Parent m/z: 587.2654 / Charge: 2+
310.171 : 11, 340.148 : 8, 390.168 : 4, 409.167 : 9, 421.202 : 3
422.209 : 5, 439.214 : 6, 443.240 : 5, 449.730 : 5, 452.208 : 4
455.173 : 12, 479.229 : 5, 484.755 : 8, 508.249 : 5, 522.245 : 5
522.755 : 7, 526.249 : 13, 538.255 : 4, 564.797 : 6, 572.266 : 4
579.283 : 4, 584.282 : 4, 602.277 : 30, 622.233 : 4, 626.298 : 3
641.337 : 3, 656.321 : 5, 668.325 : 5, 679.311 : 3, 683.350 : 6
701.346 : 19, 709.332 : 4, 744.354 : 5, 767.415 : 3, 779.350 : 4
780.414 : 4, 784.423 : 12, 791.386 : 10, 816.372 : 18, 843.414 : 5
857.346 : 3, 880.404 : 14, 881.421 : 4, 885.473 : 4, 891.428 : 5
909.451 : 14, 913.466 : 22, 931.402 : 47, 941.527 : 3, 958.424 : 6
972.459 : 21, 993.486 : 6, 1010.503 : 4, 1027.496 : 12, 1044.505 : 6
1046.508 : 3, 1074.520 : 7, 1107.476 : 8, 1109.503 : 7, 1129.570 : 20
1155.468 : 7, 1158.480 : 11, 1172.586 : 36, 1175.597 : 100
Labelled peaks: y2 +KY 310.171; y3 +E 439.214; y4 +Y 602.277; y5 +V 701.346; y6 +D 816.372; y7 +D 931.402; y8 +I 1044.505; y8 2+ 522.755; b5 572.266; y3-H2O 421.202; y4-H2O 584.282; y5-H2O 683.350; b3-H2O 340.148; b4-H2O 455.173
Leading candidate: EIDDVYEKY
Confidence: 0.99
Monoisotopic mass: 1172.5237 Da; Explained intensity: 28%; Bond coverage: 7 of 8; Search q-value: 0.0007; Taxon: Homo sapiens; Residues the ladder does not order: K8-Y9

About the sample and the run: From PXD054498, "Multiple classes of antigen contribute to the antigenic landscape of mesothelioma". The origin of the sample is Homo sapiens. Recorded for this sample: material: pleural effusion cells; clinical group: epithelioid malignant pleural mesothelioma; extract: HLA class I peptides (W6/32 immunoprecipitation). Protease treatment was omitted before the peptides were measured. Spectra were acquired on Bruker Daltonics timsTOF series.